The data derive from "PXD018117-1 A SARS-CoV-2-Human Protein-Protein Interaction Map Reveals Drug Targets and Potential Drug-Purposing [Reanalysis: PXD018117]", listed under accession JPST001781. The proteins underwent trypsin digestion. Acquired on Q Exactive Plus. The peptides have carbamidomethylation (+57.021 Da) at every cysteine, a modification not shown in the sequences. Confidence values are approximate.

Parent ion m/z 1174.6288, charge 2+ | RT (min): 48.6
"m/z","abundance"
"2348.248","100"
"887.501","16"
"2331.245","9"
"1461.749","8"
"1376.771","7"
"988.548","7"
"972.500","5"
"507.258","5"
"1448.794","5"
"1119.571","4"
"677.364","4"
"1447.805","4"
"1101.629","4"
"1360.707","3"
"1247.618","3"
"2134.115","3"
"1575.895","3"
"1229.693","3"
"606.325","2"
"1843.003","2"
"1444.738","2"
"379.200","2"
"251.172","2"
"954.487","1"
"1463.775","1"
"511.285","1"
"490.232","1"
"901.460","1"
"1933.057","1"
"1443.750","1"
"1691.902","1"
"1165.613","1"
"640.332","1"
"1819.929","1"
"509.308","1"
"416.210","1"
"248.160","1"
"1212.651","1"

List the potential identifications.
TLNSLEDKAFQLTPIAVQMTK [99%]

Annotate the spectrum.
{"248.160": "y2", "379.200": "y3", "416.210": "b4", "490.232": "y4-NH3", "507.258": "y4", "509.308": "int(PIAVQ)", "511.285": "b5-H2O", "606.325": "y5", "640.332": "b6-H2O", "677.364": "y6", "887.501": "y8", "901.460": "b8", "954.487": "b9-H2O", "972.500": "b9", "988.548": "y9", "1101.629": "y10", "1119.571": "b10", "1165.613": "precursor-H2O++", "1212.651": "y11-NH3", "1229.693": "y11", "1247.618": "b11", "1360.707": "b12", "1376.771": "y12", "1443.750": "b13-H2O", "1444.738": "b13-NH3", "1447.805": "y13", "1461.749": "b13", "1575.895": "y14", "1819.929": "y16", "1933.057": "y17", "2134.115": "y19", "2348.248": "precursor"}

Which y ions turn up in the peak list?
y2, y3, y4, y5, y6, y8, y9, y10, y11, y12, y13, y14, y16, y17 and y19.